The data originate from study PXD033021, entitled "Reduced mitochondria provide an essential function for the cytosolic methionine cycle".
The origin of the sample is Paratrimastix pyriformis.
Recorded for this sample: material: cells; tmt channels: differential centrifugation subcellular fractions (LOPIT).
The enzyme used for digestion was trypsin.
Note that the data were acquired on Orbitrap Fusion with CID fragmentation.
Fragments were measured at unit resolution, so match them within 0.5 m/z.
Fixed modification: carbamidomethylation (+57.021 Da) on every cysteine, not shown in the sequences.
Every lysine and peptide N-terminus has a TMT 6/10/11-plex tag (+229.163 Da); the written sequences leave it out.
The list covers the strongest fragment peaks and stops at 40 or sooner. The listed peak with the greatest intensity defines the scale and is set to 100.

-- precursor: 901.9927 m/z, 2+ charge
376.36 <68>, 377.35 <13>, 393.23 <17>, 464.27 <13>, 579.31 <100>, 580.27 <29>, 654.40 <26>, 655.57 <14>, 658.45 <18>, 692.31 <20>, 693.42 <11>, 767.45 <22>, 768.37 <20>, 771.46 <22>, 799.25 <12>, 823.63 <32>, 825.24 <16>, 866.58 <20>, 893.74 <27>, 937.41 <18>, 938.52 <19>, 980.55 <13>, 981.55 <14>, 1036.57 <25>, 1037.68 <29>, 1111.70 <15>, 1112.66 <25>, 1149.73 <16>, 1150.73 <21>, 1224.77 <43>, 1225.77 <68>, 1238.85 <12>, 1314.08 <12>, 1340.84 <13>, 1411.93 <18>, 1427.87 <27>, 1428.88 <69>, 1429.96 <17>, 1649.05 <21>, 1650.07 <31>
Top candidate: YADLMNVLYDK
Conf.: 0.99
Mods: only the fixed ones; Calculated monoisotopic mass: 1801.9690 Da; Bonds covered: 9 of 10; Protein: Nucleolar GTP-binding protein 1 (PAPYR_7675, A0ABQ8UF03); Species: Paratrimastix pyriformis; Observed mass: 1801.971 Da; Order not fixed by the main ion series: Y9-D10
Matched peaks: 376.36 -> y1; 377.35 -> y1 M+1; 393.23 -> b1; 464.27 -> b2; 579.31 -> b3; 580.27 -> b3 M+1; 654.40 -> y3; 655.57 -> y3 M+1; 692.31 -> b4; 693.42 -> b4 M+1; 767.45 -> y4; 823.63 -> b5; 866.58 -> y5; 937.41 -> b6; 980.55 -> y6; 1036.57 -> b7; 1111.70 -> y7; 1149.73 -> b8; 1224.77 -> y8; 1427.87 -> b10